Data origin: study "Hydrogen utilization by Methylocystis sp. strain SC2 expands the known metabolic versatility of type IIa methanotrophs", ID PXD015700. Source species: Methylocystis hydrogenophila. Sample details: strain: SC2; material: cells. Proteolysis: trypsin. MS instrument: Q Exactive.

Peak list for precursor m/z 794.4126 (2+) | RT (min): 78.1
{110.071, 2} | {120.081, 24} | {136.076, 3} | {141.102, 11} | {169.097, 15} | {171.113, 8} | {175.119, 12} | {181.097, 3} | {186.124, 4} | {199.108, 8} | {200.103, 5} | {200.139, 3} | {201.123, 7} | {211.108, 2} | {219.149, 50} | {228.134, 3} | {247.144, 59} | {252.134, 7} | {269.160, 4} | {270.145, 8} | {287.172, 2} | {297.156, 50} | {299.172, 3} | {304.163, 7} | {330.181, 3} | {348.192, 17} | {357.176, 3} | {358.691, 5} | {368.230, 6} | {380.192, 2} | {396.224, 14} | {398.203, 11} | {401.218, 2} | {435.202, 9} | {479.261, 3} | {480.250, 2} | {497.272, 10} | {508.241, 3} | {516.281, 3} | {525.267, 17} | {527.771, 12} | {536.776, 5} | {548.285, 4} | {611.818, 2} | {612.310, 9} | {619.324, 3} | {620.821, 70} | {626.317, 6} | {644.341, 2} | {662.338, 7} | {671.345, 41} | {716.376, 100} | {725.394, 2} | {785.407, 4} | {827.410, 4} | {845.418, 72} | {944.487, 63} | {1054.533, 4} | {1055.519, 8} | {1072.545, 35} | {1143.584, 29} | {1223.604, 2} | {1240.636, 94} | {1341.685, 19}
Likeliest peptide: FVTPAQVEPALMER
Posterior probability: 0.99
Mods: none
Calculated mass: 1586.8127 Da
Measured neutral mass: 1586.811 Da
Labelled peaks:
m/z 175.119: y1
m/z 304.163: y2
m/z 435.202: y3
m/z 548.285: y4
m/z 619.324: y5
m/z 716.376: y6
m/z 845.418: y7
m/z 944.487: y8
m/z 1072.545: y9
m/z 536.776: y9^2
m/z 1143.584: y10
m/z 1240.636: y11
m/z 620.821: y11^2
m/z 1341.685: y12
m/z 671.345: y12^2
m/z 247.144: b2
m/z 348.192: b3
m/z 516.281: b5
m/z 644.341: b6
m/z 827.410: y7-H2O
m/z 1054.533: y9-H2O
m/z 1055.519: y9-NH3
m/z 527.771: y9-H2O^2
m/z 1223.604: y11-NH3
m/z 611.818: y11-H2O^2
m/z 612.310: y11-NH3^2
m/z 662.338: y12-H2O^2
m/z 330.181: b3-H2O
m/z 725.394: b7-H2O
m/z 219.149: a2
m/z 785.407: p-H2O^2
m/z 141.102: int PA-CO
m/z 169.097: int PA
m/z 171.113: int TP-CO
m/z 181.097: int TP-H2O
m/z 199.108: int TP
m/z 200.103: int AQ
m/z 200.139: int QV-CO
m/z 201.123: int VT
m/z 228.134: int QV
m/z 252.134: int TPA-H2O
m/z 270.145: int TPA
m/z 297.156: int PAQ
m/z 299.172: int AQV
m/z 357.176: int QVE
m/z 396.224: int PAQV
m/z 398.203: int TPAQ
m/z 525.267: int PAQVE
m/z 120.081: Imm-F